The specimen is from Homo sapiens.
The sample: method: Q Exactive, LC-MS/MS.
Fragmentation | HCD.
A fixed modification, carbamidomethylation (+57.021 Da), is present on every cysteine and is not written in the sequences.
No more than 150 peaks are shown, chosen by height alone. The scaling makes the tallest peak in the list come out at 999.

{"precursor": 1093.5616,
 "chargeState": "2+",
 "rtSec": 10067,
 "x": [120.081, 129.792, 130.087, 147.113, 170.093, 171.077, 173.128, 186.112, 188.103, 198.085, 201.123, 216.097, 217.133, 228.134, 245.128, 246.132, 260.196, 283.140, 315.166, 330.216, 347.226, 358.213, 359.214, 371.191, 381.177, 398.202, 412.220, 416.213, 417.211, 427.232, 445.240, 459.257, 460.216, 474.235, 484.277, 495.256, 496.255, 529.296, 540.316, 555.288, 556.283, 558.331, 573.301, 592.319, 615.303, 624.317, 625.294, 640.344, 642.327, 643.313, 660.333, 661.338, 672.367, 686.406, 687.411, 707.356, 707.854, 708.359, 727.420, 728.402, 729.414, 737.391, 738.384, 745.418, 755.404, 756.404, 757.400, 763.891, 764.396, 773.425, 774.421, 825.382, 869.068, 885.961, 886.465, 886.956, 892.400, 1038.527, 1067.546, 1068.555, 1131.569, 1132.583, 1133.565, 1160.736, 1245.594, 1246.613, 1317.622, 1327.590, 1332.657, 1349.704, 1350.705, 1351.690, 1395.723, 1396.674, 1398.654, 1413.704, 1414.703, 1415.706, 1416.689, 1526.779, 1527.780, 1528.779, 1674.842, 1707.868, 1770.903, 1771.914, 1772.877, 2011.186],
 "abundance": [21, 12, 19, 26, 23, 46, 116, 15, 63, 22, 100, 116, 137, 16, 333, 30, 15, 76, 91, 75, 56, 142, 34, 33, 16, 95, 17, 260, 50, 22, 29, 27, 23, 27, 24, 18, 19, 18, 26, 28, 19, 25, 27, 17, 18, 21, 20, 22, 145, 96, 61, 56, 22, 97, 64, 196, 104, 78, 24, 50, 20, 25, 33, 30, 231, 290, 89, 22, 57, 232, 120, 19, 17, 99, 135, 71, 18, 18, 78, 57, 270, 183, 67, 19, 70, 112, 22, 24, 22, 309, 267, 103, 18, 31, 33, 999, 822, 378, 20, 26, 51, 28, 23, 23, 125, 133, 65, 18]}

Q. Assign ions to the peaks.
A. y1+ at 147.113; y2+ at 260.196; y3+ at 347.226; y6+ at 686.406; y10+ at 1131.569; y11+ at 1245.594; y13++ at 707.356; y14+ at 1526.779; y14++ at 763.891; y16+ at 1770.903; y16++ at 885.961; b2+ at 201.123; b3+ at 315.166; b4+ at 416.213; b6+ at 660.333; b7+ at 773.425; y1-NH3+ at 130.087; y13-CH4SO+ at 1349.704; b4-H2O+ at 398.202; b5-H2O+ at 495.256; b6-H2O+ at 642.327; b6-NH3+ at 643.313; b7-H2O+ at 755.404; b10-NH3+ at 1038.527; b13-NH3+ at 1396.674; a2+ at 173.128; a7+ at 745.418; internal-NT-CO at 188.103; internal-NT-H2O at 198.085; internal-NT at 216.097; internal-PF-CO at 217.133; internal-LN at 228.134; internal-PF at 245.128; internal-PAN at 283.140; internal-PFI at 358.213; internal-TPFI at 459.257; internal-NTPF at 460.216; internal-PFIPAN at 640.344; F immonium at 120.081; internal-PF iso1 at 246.132; internal-PFI iso1 at 359.214; y6+ iso1 at 687.411; y13++ iso1 at 707.854; y13++ iso2 at 708.359; b7+ iso1 at 774.421; y16++ iso1 at 886.465; y13-CH4SO+ iso1 at 1350.705; y16+ iso1 at 1771.914

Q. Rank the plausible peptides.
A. SLNTPFIPANPNM[Oxidation]SPLESIK [99%]

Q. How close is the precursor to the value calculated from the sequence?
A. The error is -0.1 ppm, given a calculated m/z of 1093.5617.

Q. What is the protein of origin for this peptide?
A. Bifunctional epoxide hydrolase 2 (EPHX2, P34913), residues 357 to 376.